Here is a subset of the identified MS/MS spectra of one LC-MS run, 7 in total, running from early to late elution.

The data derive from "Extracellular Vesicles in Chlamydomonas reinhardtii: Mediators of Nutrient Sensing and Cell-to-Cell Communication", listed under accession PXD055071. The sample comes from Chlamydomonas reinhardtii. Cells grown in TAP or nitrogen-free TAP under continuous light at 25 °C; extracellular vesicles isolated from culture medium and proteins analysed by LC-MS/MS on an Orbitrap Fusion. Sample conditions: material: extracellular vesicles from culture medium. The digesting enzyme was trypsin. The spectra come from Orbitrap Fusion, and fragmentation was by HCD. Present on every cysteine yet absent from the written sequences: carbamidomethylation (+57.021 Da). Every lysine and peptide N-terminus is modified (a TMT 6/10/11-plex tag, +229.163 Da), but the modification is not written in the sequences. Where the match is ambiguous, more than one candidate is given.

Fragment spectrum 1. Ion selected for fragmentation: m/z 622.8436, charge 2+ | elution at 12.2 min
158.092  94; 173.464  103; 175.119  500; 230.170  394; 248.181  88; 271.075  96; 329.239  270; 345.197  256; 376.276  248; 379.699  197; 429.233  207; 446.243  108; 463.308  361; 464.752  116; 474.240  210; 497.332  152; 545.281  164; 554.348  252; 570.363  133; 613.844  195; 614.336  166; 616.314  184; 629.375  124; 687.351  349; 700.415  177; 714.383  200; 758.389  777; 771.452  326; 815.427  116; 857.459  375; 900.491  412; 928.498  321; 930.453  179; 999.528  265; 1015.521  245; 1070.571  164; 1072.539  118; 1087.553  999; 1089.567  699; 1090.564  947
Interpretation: DEAAAAVAAAR (prob. 99%)
Calculated monoisotopic mass: 1243.6724 Da
Precursor error: +0.2 ppm
Species: Chlamydomonas reinhardtii
Explained peaks: b6 758.389, y1 175.119, y10 900.491, cleaved tag 230.170, b7 857.459, b5 687.351, y9 771.452, b8 928.498, b9 999.528, b1 345.197, b2 474.240, precursor-H2O++ 613.844, b4 616.314, y8 700.415, precursor-NH3++ 614.336, b3 545.281, b10 1070.571, y7 629.375, a2 446.243, y1-NH3 158.092

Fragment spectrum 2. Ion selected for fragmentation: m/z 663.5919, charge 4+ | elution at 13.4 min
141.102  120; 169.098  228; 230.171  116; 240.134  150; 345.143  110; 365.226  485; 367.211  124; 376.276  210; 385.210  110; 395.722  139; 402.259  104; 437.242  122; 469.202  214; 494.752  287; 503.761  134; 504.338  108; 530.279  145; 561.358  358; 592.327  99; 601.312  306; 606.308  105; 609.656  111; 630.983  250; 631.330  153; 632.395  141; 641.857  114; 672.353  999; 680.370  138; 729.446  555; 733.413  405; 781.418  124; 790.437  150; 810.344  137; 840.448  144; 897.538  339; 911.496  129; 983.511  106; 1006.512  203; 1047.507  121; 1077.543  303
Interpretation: GGDAAAPAAGGDAAAASGDAPAPAGGAK (prob. 90%)
Calculated monoisotopic mass: 2650.3353 Da
Precursor error: +1.2 ppm
Species: Chlamydomonas reinhardtii
Explained peaks: b6 672.353, y6 729.446, y6++ 365.226, y4 561.358, y8 897.538, b5 601.312, internal AP 169.098, internal PAAGGD 469.202, y1 376.276, internal AAP 240.134, b4 530.279, b8 840.448, y5 632.395, b9 911.496, internal AP-CO 141.102, cleaved tag 230.171, y3 504.338

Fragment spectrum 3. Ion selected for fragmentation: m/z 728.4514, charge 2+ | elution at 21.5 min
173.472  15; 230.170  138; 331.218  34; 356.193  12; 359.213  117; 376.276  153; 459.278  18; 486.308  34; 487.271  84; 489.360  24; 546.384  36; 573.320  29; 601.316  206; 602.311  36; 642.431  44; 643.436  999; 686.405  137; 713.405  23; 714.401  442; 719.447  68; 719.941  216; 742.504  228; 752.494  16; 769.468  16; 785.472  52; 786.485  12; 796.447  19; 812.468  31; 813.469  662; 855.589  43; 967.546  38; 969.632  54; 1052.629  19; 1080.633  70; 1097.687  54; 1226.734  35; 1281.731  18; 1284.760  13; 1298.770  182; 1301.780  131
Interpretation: EQNIVPGIK (prob. 99%)
Calculated monoisotopic mass: 1454.8863 Da
Precursor error: +1.4 ppm
Species: Chlamydomonas reinhardtii
Explained peaks: y4 643.436, b5 813.469, b4 714.401, y5 742.504, precursor-NH3++ 719.941, b3 601.316, y1 376.276, cleaved tag 230.170, a4 686.405, b1 359.213, b2 487.271, b8 1080.633, precursor-H2O++ 719.447, y7 969.632, y8 1097.687, a5 785.472, y6 855.589, b7 967.546, y3 546.384, a1 331.218, a3 573.320, y2 489.360, a8 1052.629, b5-NH3 796.447, a2 459.278, internal QNI 356.193

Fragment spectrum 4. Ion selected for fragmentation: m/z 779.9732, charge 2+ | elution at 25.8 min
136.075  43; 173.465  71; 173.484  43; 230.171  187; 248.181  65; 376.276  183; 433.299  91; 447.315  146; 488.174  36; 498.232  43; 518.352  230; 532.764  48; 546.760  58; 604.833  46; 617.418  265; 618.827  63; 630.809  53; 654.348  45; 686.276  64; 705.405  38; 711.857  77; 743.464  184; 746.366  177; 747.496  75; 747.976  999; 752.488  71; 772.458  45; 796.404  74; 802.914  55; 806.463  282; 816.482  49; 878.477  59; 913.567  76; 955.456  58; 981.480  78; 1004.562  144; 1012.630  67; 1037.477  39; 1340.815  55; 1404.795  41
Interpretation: M(ox)GIVGLPNVGK (prob. 90%)
Calculated monoisotopic mass: 1557.9318 Da
Precursor error: +0.0 ppm
Species: Chlamydomonas reinhardtii
Explained peaks: precursor-CH4SO++ 747.976, cleaved tag 230.171, y5 743.464, y1 376.276, y2 433.299, y7 913.567, b6-CH4SO 752.488, y8 1012.630, b6 816.482

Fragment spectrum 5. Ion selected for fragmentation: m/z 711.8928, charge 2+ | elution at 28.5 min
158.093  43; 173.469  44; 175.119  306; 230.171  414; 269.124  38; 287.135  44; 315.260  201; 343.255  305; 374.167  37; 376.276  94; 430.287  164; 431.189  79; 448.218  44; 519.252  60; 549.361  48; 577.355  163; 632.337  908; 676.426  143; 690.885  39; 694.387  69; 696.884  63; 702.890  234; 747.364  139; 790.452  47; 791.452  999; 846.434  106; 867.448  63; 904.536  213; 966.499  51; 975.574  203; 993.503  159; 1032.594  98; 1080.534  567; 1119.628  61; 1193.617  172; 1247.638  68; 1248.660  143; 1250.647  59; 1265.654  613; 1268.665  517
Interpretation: LSFVDLAGSER (prob. 98%)
Calculated monoisotopic mass: 1421.7717 Da
Precursor error: -0.5 ppm
Explained peaks: b5 791.452, y6 632.337, y10 1080.534, cleaved tag 230.171, y1 175.119, b1 343.255, precursor-H2O++ 702.890, b6 904.536, b7 975.574, a1 315.260, b2 430.287, b3 577.355, y9 993.503, b10 1248.660, b4 676.426, y7 747.364, y8 846.434, b8 1032.594, y4-NH3 431.189, b9 1119.628, y5 519.252, a3 549.361, y4 448.218, y2-NH3 287.135, y1-NH3 158.093, y3-NH3 374.167

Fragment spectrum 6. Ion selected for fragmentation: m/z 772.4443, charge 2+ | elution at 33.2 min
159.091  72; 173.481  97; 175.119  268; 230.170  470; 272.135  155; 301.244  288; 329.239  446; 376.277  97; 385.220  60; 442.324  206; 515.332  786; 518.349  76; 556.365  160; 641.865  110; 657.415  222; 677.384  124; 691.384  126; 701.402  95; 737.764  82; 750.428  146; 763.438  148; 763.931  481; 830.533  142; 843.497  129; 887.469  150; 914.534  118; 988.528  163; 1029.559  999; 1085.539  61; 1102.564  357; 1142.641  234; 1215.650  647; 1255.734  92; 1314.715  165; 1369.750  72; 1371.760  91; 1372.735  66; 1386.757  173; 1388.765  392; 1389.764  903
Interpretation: VLNTWADIINR (prob. 99%)
Calculated monoisotopic mass: 1542.8721 Da
Precursor error: +1.2 ppm
Species: Chlamydomonas reinhardtii
Explained peaks: b7 1029.559, y4 515.332, y10 1215.650, precursor-NH3++ 763.931, cleaved tag 230.170, b1 329.239, y9 1102.564, a1 301.244, y1 175.119, b8 1142.641, b4 657.415, b2 442.324, y8 988.528, b3 556.365, y2-NH3 272.135, y7 887.469, precursor-H2O++ 763.438, b5 843.497, b6 914.534, y6 701.402, b9 1255.734, W immonium 159.091, y9-NH3 1085.539, y3-NH3 385.220

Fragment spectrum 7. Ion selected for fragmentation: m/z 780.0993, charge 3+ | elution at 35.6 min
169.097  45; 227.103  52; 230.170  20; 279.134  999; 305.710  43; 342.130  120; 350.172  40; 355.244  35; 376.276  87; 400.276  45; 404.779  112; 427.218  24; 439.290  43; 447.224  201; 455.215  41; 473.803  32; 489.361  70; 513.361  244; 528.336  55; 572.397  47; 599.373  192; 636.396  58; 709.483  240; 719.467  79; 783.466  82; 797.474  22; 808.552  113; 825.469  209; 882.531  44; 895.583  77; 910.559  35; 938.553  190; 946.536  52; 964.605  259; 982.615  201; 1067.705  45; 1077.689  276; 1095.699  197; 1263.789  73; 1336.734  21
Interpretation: GAGLAPEIPEDLYFM(ox)IK (prob. 99%)
Calculated monoisotopic mass: 2337.2696 Da
Precursor error: +2.8 ppm
Species: Chlamydomonas reinhardtii
Explained peaks: b7 825.469, b5 599.373, b8 938.553, internal PED 342.130, y1 376.276, y4 783.466, y4-CH4SO 719.467, y2 489.361, y3 636.396, b4 528.336, y5 946.536, y3-CH4SO 572.397, y5-CH4SO 882.531, internal IPED 455.215, a8 910.559, a7 797.474, y9-CH4SO 1336.734, cleaved tag 230.170